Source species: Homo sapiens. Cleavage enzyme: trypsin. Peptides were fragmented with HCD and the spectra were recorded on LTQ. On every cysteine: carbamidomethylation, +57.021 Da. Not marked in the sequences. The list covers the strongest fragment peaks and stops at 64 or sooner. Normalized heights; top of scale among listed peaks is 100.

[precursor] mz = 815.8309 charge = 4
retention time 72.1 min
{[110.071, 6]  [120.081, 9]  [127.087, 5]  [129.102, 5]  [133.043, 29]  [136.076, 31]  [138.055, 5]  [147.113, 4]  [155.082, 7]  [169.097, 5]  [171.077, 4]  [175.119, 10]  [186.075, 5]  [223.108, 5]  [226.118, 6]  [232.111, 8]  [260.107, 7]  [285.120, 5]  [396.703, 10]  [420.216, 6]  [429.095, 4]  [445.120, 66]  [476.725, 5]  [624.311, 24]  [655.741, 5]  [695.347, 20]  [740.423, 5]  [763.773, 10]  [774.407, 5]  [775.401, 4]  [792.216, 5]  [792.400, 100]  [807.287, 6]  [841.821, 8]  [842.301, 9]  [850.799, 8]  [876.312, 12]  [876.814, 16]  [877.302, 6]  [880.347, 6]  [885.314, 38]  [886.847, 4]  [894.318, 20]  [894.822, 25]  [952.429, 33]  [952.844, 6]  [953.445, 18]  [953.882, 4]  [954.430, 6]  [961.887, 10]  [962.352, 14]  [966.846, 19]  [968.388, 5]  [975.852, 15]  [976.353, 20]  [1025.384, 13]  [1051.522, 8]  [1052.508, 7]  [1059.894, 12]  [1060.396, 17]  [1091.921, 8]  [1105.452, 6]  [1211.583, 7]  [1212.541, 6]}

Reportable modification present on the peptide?
No, none.

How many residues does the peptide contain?
29 residues.

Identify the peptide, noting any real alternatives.
RPCQNGGQCHDSESSSYVCVCPAGFTGSR, very likely

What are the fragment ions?
  175.12 y1
  420.22 y4
  624.31 y6
  695.35 y7
  792.40 y8
  396.70 y8++
  952.43 y9
  476.73 y9++
  1051.52 y10
  655.74 b11++
  763.77 b13++
  807.29 b14++
  850.80 b15++
  894.32 b16++
  975.85 b17++
  1025.38 b18++
  1105.45 b19++
  774.41 y8-H2O
  775.40 y8-NH3
  841.82 b15-H2O++
  842.30 b15-NH3++
  885.31 b16-H2O++
  966.85 b17-H2O++
  169.10 int(PA)
  226.12 int(PAG)
  232.11 int(VC-CO)
  260.11 int(VC)
  110.07 imm H
  120.08 imm F
  133.04 imm C(cam)
  136.08 imm Y
  894.82 b16++ 13C
  953.45 y9 13C
  976.35 b17++ 13C
  1052.51 y10 13C

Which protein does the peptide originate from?
Basement membrane-specific heparan sulfate proteoglycan core protein (HSPG2, P98160), residues 3851 to 3879.

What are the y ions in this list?
y1, y4, y6, y7, y8, y9 and y10.

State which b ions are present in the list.
b11, b13, b14, b15, b16, b17, b18 and b19.